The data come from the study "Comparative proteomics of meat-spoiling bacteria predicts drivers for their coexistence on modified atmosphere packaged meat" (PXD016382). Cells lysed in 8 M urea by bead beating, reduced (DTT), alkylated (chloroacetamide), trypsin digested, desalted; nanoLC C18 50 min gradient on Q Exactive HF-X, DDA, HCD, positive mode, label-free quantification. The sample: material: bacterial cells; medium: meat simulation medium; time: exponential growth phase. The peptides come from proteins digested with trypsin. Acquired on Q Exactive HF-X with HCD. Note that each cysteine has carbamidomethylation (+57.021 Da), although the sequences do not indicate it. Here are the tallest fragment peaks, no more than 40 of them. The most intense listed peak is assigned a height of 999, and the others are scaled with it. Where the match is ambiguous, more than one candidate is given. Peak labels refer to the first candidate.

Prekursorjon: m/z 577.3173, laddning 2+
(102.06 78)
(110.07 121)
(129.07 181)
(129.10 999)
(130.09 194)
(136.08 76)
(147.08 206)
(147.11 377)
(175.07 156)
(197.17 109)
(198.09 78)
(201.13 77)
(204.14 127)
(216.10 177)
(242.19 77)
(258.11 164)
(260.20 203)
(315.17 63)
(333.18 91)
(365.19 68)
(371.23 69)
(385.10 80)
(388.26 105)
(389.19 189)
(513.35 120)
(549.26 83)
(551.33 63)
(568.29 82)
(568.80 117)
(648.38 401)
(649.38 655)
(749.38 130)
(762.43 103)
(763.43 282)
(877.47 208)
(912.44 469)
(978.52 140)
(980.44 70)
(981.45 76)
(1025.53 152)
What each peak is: 129.10 y1-H2O | 912.44 y8 | 147.11 y1 | 130.09 y1-NH3 | 1025.53 y9 | 749.38 y7 | 204.14 y2 | 568.80 prec-NH3(2+) | 333.18 y3 | 549.26 y5 | 102.06 E immonium | 242.19 b2 | 136.08 Y immonium | 315.17 y3-H2O
Best candidate: KIYSITDEGK [99%]
Mods: none; Monoisotopic mass: 1152.6027 Da; Precursor error: +15.1 ppm; Bonds covered: 7 of 9; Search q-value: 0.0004; Precursor neutral mass: 1152.620 Da; Order taken from the database: S4-I5, T6-D7